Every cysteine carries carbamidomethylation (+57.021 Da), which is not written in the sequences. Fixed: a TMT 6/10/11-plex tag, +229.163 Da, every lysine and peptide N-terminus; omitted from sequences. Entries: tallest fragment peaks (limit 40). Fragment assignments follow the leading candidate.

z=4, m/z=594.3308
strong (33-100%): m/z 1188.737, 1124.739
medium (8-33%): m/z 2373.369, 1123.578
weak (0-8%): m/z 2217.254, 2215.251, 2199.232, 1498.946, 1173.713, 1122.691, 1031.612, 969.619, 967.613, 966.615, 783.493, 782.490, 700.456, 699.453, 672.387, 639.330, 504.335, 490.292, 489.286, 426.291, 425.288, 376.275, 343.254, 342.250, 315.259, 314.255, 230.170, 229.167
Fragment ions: 376.275 y1+, 672.387 b5+, 230.170 cleaved tag
ID: VAASNIVQM(ox)KDDHDK
Confidence: 60%

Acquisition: This one is from Homo sapiens. Conditions of this sample: material: esophageal biopsy; multiplexed: Barrett's esophagus, paired adjacent normal and non-Barrett's control biopsies. Enzymatic digestion was performed using trypsin. The mass spectrometer used for acquisition was Q Exactive HF-X. Processing: isotope clusters collapsed and converted to charge 1; other peaks left as measured.